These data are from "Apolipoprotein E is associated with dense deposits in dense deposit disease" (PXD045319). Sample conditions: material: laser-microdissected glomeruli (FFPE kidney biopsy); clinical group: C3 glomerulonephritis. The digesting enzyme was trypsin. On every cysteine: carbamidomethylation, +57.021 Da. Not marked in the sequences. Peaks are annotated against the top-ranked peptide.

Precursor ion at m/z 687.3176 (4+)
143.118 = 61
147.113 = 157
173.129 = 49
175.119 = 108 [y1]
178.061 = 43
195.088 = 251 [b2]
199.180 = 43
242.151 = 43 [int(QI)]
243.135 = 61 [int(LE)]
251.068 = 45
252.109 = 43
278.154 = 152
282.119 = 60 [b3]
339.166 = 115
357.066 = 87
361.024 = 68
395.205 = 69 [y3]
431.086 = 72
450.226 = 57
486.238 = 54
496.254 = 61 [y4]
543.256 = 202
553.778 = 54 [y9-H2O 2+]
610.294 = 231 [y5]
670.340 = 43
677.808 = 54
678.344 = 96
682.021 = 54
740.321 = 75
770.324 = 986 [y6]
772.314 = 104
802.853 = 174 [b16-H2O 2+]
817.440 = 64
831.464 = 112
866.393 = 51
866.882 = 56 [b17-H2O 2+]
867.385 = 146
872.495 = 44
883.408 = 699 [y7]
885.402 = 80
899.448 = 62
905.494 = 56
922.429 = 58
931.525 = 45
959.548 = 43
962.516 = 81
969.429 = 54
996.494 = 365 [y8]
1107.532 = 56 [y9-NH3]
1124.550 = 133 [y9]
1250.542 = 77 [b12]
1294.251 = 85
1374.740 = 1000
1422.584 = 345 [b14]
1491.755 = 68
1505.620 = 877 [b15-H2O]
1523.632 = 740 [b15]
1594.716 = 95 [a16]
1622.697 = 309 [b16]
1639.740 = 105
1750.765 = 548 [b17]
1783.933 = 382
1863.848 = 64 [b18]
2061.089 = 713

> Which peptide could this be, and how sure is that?
GHSESSGQTHLEGDTVQIICNTGYR
Confidence: confident, 99%